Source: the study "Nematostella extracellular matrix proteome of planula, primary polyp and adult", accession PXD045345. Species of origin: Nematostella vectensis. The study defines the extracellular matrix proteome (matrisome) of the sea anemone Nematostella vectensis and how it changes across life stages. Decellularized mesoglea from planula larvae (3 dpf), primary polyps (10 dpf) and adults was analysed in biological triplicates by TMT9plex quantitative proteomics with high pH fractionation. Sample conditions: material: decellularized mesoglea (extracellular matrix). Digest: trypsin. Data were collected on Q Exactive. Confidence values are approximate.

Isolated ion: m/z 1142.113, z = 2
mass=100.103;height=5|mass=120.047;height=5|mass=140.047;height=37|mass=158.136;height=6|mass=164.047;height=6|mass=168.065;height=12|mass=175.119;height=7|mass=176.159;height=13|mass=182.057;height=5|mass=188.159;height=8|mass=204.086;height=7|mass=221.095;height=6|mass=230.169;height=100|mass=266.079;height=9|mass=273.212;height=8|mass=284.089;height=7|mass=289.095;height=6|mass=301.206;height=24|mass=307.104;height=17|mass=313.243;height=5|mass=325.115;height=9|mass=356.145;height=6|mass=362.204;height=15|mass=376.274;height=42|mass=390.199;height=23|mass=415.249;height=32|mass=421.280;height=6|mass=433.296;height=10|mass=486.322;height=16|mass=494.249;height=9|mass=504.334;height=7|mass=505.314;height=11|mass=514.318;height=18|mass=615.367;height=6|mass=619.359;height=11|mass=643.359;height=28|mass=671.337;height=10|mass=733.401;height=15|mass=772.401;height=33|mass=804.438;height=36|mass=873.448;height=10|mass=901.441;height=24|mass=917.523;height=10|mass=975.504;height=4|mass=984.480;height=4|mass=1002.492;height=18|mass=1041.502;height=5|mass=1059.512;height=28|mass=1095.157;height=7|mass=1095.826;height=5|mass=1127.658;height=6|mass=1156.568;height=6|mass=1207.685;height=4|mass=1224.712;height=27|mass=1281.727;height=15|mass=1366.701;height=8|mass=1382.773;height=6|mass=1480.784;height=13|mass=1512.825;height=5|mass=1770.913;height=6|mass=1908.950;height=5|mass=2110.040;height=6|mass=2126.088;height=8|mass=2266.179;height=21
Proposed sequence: (+229.16)-ANVEEETGPPLIANNEK(+229.16)
Posterior probability: 99%
Runners-up: n/a
Molecular formula: C93[13C]8H165N23[15N]2O34; Calculated mass: 2282.2160 Da; Protein: TOG domain-containing protein (NEMVEDRAFT_v1g183698, A7RZB8); Position in protein: 1120-1136; Protein's organism: Nematostella vectensis; Measured neutral mass: 2282.211 Da; Residues the ladder does not order: P10-L11
Fragment assignments: 230.169 cleaved tag; 273.212 a1; 301.206 b1; 376.274 y1; 415.249 b2; 421.280 int(PPLI); 486.322 a3; 505.314 y2; 514.318 b3; 615.367 a4; 619.359 y3; 643.359 b4; 733.401 y4; 772.401 b5; 804.438 y5; 873.448 a6; 901.441 b6; 917.523 y6; 984.480 b7-H2O; 1002.492 b7; 1041.502 b8-H2O; 1059.512 b8; 1127.658 y8; 1156.568 b9; 1207.685 y9-NH3; 1224.712 y9; 1281.727 y10; 1366.701 b11; 1382.773 y11